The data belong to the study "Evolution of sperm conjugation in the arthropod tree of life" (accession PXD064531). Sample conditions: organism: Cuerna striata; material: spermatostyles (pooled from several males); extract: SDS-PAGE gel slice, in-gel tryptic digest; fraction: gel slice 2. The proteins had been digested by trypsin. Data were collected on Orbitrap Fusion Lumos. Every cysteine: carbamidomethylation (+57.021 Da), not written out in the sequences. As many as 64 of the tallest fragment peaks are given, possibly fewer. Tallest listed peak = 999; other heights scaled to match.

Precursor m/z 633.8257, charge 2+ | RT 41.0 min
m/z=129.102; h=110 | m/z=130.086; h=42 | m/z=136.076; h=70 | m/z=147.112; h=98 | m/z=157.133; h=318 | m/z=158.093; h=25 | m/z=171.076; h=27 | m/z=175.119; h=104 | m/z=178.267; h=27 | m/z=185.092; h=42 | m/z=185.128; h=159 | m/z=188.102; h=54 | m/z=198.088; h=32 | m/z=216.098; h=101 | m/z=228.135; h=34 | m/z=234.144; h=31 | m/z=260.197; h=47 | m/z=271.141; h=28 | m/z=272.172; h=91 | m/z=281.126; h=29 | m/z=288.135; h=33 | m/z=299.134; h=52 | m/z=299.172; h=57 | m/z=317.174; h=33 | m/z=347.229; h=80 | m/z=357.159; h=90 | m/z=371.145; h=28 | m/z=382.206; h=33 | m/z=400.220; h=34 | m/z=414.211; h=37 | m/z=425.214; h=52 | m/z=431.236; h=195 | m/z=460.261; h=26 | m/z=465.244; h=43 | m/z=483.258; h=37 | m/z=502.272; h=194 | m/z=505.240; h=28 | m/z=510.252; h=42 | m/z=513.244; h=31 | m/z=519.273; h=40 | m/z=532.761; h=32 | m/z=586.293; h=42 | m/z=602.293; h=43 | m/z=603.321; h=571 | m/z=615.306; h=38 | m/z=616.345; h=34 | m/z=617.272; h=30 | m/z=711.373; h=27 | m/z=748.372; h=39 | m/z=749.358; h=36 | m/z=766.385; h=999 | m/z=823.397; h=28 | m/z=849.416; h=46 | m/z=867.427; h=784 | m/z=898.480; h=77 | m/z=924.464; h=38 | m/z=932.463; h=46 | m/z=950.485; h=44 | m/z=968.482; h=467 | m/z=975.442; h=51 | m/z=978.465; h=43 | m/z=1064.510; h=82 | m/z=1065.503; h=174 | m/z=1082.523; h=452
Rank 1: ALNTTYTAGQAR, probability 99%
Modifications: none | Calculated mass: 1265.6364 Da | Intensity explained: 77% | Termini: one end was not made by the enzyme | Residues whose order the peaks leave open: A1-L2, G9-A11
Labelled peaks: Imm-Y at 136.08; a2 at 157.13; y1-NH3 at 158.09; y1 at 175.12; b2 at 185.13; internal-NT-CO at 188.10; internal-NT-H2O at 198.09; internal-NT at 216.10; internal-LN at 228.14; b3 at 299.17; b4-H2O at 382.21; b4 at 400.22; y4-NH3 at 414.21; y8-H2O++ at 425.21; y4 at 431.24; b5-H2O at 483.26; y5 at 502.27; y10-H2O++ at 532.76; y6-NH3 at 586.29; y6 at 603.32; y7-H2O at 748.37; y7-NH3 at 749.36; y7 at 766.39; y8-H2O at 849.42; y8 at 867.43; y9 at 968.48; y10-H2O at 1064.51; y10-NH3 at 1065.50; y10 at 1082.52